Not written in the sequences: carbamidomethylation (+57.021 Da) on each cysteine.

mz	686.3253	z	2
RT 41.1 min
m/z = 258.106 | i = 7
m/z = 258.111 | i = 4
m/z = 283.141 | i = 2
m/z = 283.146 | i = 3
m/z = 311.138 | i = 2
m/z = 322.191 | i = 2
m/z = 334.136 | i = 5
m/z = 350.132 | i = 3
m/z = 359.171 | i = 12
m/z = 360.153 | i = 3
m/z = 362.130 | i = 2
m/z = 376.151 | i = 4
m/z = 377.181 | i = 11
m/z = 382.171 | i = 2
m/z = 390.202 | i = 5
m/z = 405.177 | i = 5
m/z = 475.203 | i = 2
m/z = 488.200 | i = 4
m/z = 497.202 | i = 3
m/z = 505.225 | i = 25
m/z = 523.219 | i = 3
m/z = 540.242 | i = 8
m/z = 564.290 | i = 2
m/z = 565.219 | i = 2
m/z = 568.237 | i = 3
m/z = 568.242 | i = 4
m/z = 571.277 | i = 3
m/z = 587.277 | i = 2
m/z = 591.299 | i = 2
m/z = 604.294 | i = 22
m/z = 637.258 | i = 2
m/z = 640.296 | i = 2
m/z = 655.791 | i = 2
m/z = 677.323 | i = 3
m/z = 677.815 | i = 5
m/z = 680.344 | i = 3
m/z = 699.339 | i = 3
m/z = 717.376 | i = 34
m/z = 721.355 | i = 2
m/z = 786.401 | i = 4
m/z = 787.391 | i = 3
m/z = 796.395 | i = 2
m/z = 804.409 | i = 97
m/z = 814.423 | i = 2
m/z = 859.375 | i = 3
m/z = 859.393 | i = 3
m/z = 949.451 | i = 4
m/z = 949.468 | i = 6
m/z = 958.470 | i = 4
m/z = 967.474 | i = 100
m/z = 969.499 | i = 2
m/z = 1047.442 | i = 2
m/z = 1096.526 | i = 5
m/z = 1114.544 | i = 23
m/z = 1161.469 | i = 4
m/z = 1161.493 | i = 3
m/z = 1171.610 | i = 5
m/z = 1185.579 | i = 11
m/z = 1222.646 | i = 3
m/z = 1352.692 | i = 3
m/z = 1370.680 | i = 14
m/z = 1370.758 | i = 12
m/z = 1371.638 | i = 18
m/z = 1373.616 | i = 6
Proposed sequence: ADAFYSLVDNEK
ID confidence: 0.99
Modifications: none; Formula: C61H90N14O22; Theoretical neutral mass: 1370.6354 Da; Error: +0.5 ppm; Share of listed intensity explained: 74%; Protein: T9SS C-terminal target domain-containing protein (D1632_04965, A0A3M7LFJ5); Taxon: Chryseobacterium nematophagum; Cleavage: one end was not made by the enzyme; Stretches of unproven order: A1-D2, N10-K12
Fragment annotation:
m/z = 258.106 | i = 7 | label = ?
m/z = 258.111 | i = 4 | label = b3
m/z = 283.141 | i = 2 | label = ?
m/z = 283.146 | i = 3 | label = FY-CO internal
m/z = 311.138 | i = 2 | label = FY internal
m/z = 322.191 | i = 2 | label = ?
m/z = 334.136 | i = 5 | label = ?
m/z = 350.132 | i = 3 | label = ?
m/z = 359.171 | i = 12 | label = ?
m/z = 360.153 | i = 3 | label = ?
m/z = 362.130 | i = 2 | label = ?
m/z = 376.151 | i = 4 | label = ?
m/z = 377.181 | i = 11 | label = a4
m/z = 382.171 | i = 2 | label = ?
m/z = 390.202 | i = 5 | label = y3
m/z = 405.177 | i = 5 | label = b4
m/z = 475.203 | i = 2 | label = ?
m/z = 488.200 | i = 4 | label = y4-NH3
m/z = 497.202 | i = 3 | label = DAFY internal
m/z = 505.225 | i = 25 | label = y4
m/z = 523.219 | i = 3 | label = ?
m/z = 540.242 | i = 8 | label = a5
m/z = 564.290 | i = 2 | label = ?
m/z = 565.219 | i = 2 | label = ?
m/z = 568.237 | i = 3 | label = ?
m/z = 568.242 | i = 4 | label = b5
m/z = 571.277 | i = 3 | label = ?
m/z = 587.277 | i = 2 | label = ?
m/z = 591.299 | i = 2 | label = ?
m/z = 604.294 | i = 22 | label = y5
m/z = 637.258 | i = 2 | label = b6-H2O
m/z = 640.296 | i = 2 | label = ?
m/z = 655.791 | i = 2 | label = ?
m/z = 677.323 | i = 3 | label = precursor-H2O^2+
m/z = 677.815 | i = 5 | label = precursor-NH3^2+
m/z = 680.344 | i = 3 | label = ?
m/z = 699.339 | i = 3 | label = ?
m/z = 717.376 | i = 34 | label = y6
m/z = 721.355 | i = 2 | label = ?
m/z = 786.401 | i = 4 | label = y7-H2O
m/z = 787.391 | i = 3 | label = y7-NH3
m/z = 796.395 | i = 2 | label = ?
m/z = 804.409 | i = 97 | label = y7
m/z = 814.423 | i = 2 | label = ?
m/z = 859.375 | i = 3 | label = ?
m/z = 859.393 | i = 3 | label = ?
m/z = 949.451 | i = 4 | label = ?
m/z = 949.468 | i = 6 | label = y8-H2O
m/z = 958.470 | i = 4 | label = ?
m/z = 967.474 | i = 100 | label = y8
m/z = 969.499 | i = 2 | label = ?
m/z = 1047.442 | i = 2 | label = ?
m/z = 1096.526 | i = 5 | label = y9-H2O
m/z = 1114.544 | i = 23 | label = y9
m/z = 1161.469 | i = 4 | label = ?
m/z = 1161.493 | i = 3 | label = ?
m/z = 1171.610 | i = 5 | label = ?
m/z = 1185.579 | i = 11 | label = y10
m/z = 1222.646 | i = 3 | label = ?
m/z = 1352.692 | i = 3 | label = ?
m/z = 1370.680 | i = 14 | label = ?
m/z = 1370.758 | i = 12 | label = ?
m/z = 1371.638 | i = 18 | label = precursor
m/z = 1373.616 | i = 6 | label = ?

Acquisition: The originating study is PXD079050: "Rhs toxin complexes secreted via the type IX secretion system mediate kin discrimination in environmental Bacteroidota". Organism(s): Chryseobacterium nematophagum. Experimental condition: material: culture supernatant (secreted proteins); genotype: wild type; time: overnight culture; extract: TCA precipitation. Digestion protease: trypsin. The instrument used was timsTOF HT.